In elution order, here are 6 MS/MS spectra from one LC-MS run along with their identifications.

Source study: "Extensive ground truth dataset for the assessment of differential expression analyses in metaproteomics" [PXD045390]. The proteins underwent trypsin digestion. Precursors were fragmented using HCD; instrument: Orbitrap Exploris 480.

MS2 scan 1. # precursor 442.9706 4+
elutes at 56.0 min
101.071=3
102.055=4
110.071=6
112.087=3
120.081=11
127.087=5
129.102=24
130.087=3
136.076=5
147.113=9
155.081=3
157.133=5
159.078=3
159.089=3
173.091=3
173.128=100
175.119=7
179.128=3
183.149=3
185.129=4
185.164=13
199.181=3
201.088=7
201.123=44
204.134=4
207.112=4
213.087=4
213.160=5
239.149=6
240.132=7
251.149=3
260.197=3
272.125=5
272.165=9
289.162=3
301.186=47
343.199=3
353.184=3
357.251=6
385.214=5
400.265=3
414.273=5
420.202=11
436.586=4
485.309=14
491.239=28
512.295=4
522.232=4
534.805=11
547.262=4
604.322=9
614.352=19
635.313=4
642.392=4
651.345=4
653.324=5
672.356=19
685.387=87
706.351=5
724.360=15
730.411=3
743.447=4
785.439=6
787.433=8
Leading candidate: IHEM[+15.9949]SFTHGVADAPLK - high
Mods: oxidation on M4
Measured neutral mass: 1767.853 Da
Identified fragments: 129.102 y1-H2O, 614.352 y6, 120.081 immonium F, 272.165 y5++, 147.113 y1, 110.071 immonium H, 357.251 y3, 102.055 immonium E, 179.128 y3++, 130.087 y1-NH3, 251.149 b2, 260.197 y2
Likely co-fragmented peptide: EAHTTLAIAMNR [z=3] - 175.119 y1, 201.088 b2, 289.162 y2, 420.202 y3, 491.239 y4, 604.322 y5, 653.324 b6, 724.360 b7

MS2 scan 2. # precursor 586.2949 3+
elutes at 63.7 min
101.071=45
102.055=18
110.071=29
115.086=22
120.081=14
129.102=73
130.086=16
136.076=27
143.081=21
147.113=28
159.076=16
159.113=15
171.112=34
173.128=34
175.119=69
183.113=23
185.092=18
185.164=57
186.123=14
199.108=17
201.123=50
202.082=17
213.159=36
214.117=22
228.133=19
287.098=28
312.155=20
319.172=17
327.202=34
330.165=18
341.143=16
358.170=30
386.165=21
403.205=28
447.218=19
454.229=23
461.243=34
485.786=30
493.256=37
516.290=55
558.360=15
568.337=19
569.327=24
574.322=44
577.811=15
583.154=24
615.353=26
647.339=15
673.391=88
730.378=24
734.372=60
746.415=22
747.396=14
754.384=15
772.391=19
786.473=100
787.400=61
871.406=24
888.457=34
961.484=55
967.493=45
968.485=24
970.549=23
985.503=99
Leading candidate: VTEVNTQPTGDVLNNR - high
Mods: none
Measured neutral mass: 1755.863 Da
Identified fragments: 985.503 y9, 175.119 y1, 787.400 y7, 516.290 y4, 201.123 b2, 101.071 immonium Q, 967.493 y9-H2O, 493.256 y9++, 327.202 internal-VLN, 173.128 a2, 888.457 y8, 403.205 y3, 615.353 y5, 968.485 y9-NH3, 730.378 y6, 183.113 b2-H2O, 312.155 b3-H2O, 772.391 b7, 102.055 immonium E, 330.165 b3, 754.384 b7-H2O

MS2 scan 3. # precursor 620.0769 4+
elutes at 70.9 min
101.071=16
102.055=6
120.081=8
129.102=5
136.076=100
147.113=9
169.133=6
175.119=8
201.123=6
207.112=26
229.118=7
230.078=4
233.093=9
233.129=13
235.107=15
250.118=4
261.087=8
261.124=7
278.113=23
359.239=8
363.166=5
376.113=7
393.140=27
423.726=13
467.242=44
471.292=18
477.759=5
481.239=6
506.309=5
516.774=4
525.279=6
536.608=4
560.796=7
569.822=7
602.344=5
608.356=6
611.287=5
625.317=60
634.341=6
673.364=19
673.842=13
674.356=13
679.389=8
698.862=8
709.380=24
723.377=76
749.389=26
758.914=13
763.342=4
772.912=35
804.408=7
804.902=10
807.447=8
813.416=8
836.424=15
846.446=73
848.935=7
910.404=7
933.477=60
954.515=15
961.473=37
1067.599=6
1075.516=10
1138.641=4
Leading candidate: DRPRPLENAAEPVVPYANGNAVK - high
Mods: none
Measured neutral mass: 2476.278 Da
Identified fragments: 136.076 immonium Y, 723.377 b13++, 933.477 y9, 625.317 b11++, 467.242 y9++, 772.912 b14++, 207.112 internal-YA-CO, 673.364 y7, 235.107 internal-YA, 836.424 y8, 233.129 internal-PY-CO, 673.842 b12++, 147.113 y1, 560.796 b10++, 261.124 internal-PY, 102.055 immonium E, 129.102 y1-H2O, 516.774 y10++
Likely co-fragmented peptide: YNDPENFALR [z=2] - 175.119 y1, 278.113 b2, 359.239 y3, 393.140 b3, 506.309 y4, 749.389 y6, 846.446 y7, 961.473 y8, 1075.516 y9

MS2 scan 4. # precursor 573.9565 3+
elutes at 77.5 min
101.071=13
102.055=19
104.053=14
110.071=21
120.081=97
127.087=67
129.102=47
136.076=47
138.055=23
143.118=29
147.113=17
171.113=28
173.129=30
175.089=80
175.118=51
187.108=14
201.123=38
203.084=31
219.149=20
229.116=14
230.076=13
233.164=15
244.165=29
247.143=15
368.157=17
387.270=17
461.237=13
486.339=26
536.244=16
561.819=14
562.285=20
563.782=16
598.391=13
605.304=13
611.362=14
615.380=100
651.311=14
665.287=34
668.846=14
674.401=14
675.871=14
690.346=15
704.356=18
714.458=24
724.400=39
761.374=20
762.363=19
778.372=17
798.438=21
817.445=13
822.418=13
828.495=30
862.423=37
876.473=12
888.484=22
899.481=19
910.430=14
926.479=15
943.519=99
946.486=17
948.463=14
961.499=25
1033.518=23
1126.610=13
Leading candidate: EMLGNTLVTAQTGEAGK - high
Mods: none
Measured neutral mass: 1718.848 Da
Identified fragments: 129.102 y1-H2O, 862.423 y9, 961.499 y10, 562.285 y6, 761.374 y8, 102.055 a1, 147.113 y1, 690.346 y7, 104.053 immonium M, 187.108 y2-NH3, 461.237 y5, 101.071 immonium Q
Likely co-fragmented peptide: AMDNVEVLVR [z=2] - 175.118 y1, 203.084 b2, 387.270 y3, 486.339 y4, 615.380 y5, 714.458 y6, 828.495 y7, 943.519 y8

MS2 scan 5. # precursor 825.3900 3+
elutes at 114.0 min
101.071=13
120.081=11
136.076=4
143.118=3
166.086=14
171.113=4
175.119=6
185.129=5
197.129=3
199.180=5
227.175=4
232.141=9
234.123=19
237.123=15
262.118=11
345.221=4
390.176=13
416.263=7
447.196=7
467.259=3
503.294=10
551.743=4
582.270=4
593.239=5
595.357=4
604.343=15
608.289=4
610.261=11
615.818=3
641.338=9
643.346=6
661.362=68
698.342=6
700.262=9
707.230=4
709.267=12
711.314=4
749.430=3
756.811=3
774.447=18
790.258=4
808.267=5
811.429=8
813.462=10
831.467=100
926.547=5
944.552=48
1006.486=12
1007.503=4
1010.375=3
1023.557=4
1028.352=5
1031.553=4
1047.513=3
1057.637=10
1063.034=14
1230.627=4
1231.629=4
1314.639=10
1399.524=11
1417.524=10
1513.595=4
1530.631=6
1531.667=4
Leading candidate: NFQGYTTDDC[+57.0215]NTLIGLGTSAIGR - very high
Mods: carbamidomethylation on C10
Measured neutral mass: 2473.148 Da
Identified fragments: 831.467 y9, 661.362 y7, 944.552 y10, 234.123 a2, 774.447 y8, 604.343 y6, 390.176 b3, 101.071 immonium Q, 262.118 b2, 120.081 immonium F, 610.261 b5, 1399.524 b12-H2O, 503.294 y5, 813.462 y9-H2O, 1417.524 b12, 1057.637 y11, 232.141 y2, 416.263 y4, 447.196 b4, 175.119 y1, 643.346 y7-H2O, 593.239 b5-NH3, 199.180 internal-LI-CO, 185.129 internal-AI, 926.547 y10-H2O, 345.221 y3, 711.314 b6, 171.113 internal-IG, 1513.595 b13-NH3, 136.076 immonium Y, 582.270 a5, 227.175 internal-LI, 143.118 internal-IG-CO

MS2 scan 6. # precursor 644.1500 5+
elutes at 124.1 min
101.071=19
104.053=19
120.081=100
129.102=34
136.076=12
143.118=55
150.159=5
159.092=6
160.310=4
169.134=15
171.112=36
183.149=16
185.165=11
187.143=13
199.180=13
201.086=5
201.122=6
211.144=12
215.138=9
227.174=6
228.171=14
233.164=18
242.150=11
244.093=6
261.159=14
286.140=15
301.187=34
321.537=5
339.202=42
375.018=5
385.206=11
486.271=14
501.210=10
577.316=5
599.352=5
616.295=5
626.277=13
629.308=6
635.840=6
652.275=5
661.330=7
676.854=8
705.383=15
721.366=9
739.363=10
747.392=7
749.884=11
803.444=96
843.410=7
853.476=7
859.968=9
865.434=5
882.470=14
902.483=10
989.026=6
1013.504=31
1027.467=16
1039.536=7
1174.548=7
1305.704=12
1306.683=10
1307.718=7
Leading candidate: AVDVKPGNTMPLQFIPVGSIIHNVEMKPGK - high
Mods: none
Measured neutral mass: 3215.714 Da
Identified fragments: 120.081 immonium F, 803.444 y15++, 143.118 a2, 339.202 internal-PLQ, 171.112 b2, 129.102 y1-H2O, 301.187 y3, 1013.504 b10, 104.053 immonium M, 101.071 immonium Q, 233.164 internal-FI-CO, 183.149 internal-PL-CO, 286.140 b3, 705.383 y13++, 486.271 internal-PLQF, 228.171 internal-VK, 882.470 b9, 261.159 internal-FI, 199.180 internal-II-CO, 211.144 internal-PL, 385.206 b4, 749.884 b14++, 242.150 internal-LQ, 501.210 internal-PGNTM, 902.483 y8, 1039.536 y9, 227.174 internal-II, 201.122 internal-SI, 989.026 y18-NH3++, 865.434 b9-NH3, 599.352 internal-PLQFI